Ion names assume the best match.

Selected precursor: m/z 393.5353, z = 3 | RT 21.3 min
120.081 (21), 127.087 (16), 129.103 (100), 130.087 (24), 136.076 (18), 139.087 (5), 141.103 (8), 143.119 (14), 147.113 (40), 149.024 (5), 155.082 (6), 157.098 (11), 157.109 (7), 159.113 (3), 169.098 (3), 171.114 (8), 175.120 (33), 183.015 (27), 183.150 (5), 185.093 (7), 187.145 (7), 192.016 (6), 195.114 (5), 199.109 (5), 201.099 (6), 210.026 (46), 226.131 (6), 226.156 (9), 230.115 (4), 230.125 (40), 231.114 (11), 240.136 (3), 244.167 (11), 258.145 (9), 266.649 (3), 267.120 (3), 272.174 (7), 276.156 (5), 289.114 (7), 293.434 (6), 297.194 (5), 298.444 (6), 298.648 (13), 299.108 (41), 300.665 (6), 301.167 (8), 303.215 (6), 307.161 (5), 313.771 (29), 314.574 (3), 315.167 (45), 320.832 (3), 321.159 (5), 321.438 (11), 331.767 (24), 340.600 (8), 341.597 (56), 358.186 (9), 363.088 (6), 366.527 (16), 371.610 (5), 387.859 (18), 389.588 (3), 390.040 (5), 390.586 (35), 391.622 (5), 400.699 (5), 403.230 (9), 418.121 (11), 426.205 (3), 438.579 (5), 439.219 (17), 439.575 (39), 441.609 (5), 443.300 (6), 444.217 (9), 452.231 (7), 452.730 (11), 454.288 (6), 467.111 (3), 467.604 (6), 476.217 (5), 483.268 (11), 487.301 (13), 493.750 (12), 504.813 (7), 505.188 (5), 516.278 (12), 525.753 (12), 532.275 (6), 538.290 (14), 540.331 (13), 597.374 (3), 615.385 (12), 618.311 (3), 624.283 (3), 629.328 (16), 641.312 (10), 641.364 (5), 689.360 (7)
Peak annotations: 129.10 = y1-H2O, 147.11 = y1, 130.09 = y1-NH3, 387.86 = parent-NH3+++, 136.08 = Imm-Y, 439.22 = y3, 538.29 = y4, 493.75 = y8-CH4SO++, 525.75 = y8++, 641.31 = b5, 258.15 = y2-H2O, 444.22 = y7-CH4SO++, 358.19 = b3-NH3, 452.23 = b7++, 476.22 = y7++, 276.16 = y2, 321.16 = b5++, 624.28 = b5-NH3
Leading candidate: KVM(+15.99)EHVYEK (almost certain, 99%)
Modifications: oxidation on M3
Monoisotopic mass: 1177.5801 Da
Mass error: +3.3 ppm
Intensity explained: 25%
Source protein: WD repeat-containing protein 48 (WDR48, Q8TAF3)
Location: 595-603
Protein's organism: Homo sapiens
Precursor neutral mass: 1177.584 Da
Residues the ladder does not order: M3-H5

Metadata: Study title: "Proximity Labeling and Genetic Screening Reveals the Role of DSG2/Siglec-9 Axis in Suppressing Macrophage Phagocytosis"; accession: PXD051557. The biological source of the sample is Homo sapiens. Protein cleavage by trypsin. Fragment spectra were generated by HCD and measured on Q Exactive.